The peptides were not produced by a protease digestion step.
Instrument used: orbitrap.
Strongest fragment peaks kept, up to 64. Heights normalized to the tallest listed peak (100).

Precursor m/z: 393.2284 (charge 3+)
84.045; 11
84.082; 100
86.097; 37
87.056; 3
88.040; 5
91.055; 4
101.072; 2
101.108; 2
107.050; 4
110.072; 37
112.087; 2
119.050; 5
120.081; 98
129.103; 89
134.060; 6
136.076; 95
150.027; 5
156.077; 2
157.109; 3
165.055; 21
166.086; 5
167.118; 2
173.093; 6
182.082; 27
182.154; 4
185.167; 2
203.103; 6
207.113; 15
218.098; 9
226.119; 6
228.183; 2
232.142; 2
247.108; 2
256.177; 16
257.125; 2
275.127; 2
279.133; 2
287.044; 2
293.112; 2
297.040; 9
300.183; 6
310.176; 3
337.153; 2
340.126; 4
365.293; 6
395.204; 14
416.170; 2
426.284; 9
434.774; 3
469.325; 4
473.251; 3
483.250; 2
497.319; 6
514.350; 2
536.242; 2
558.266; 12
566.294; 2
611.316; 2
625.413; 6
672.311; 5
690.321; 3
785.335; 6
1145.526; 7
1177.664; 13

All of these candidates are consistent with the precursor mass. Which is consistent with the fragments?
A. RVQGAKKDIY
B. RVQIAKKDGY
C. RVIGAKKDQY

C, peptide RVIGAKKDQY. Matched b and y ions stand at 2 for A, 3 for B and 6 for C.

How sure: 99%
Fragment assignments: 182.082: y1 | 256.177: b2 | 426.284: b4 | 497.319: b5 | 625.413: b6 | 434.774: b8 2+ | 293.112: y2-NH3 | 536.242: y4-NH3 | 228.183: a2 | 469.325: a5 | 1177.664: prec | 84.045: imm. Q-NH3 | 84.082: imm. K-NH3 | 86.097: imm. L/I | 88.040: imm. D | 101.072: imm. Q | 101.108: imm. K | 112.087: imm. R-NH3 | 136.076: imm. Y